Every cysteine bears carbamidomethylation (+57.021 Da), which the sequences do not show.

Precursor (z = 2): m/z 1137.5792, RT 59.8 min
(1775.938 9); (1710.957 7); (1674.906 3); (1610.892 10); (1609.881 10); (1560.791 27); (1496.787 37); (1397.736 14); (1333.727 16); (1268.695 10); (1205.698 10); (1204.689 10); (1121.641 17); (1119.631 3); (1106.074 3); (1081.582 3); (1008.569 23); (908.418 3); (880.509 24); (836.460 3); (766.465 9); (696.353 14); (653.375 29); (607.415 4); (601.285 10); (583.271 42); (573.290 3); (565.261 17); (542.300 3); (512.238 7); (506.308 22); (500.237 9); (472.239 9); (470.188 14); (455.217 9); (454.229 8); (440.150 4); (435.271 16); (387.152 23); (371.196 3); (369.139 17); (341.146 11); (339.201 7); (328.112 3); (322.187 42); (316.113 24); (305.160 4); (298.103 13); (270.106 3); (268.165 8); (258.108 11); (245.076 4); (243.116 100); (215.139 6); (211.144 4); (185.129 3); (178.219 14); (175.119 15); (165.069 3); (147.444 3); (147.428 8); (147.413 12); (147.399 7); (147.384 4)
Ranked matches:
  EDAALTIYEM[+15.9949]LQNIFAIFR: 99%
Mods: oxidation on M10
Formula: C104H160N24O31S
Monoisotopic mass: 2273.1402 Da
Intensity explained: 66%
Backbone bonds with an ion: 17 of 18
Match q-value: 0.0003
Measured neutral mass: 2273.144 Da
Fragment annotation:
y2 322.187
b6-H2O 583.271
y12-CH4SO 1496.787
y5 653.375
y12 1560.791
b3 316.113
y7 880.509
y8 1008.569
b4 387.152
y4 506.308
y9 1121.641
b4-H2O 369.139
y3 435.271
y11-CH4SO 1333.727
y1 175.119
b7-H2O 696.353
y11 1397.736
b3-H2O 298.103
internal-DAA 258.108
y13-CH4SO isotope 1610.892
y10-CH4SO 1204.689
y10-CH4SO isotope 1205.698
y10 1268.695
b6 601.285
y13-CH4SO 1609.881
b5 500.237
y6 766.465
a5 472.239
internal-LT 215.139
b2 245.076
internal-YEM[+15.9949] 440.150
y2-NH3 305.160
internal-DAAL 371.196
internal-AL 185.129
a6 573.290

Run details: Sample details: run type: standard; material: synthetic tryptic peptide pool. The instrument was Orbitrap Fusion ETD, and the fragmentation method was HCD. The peptides are synthetic standards.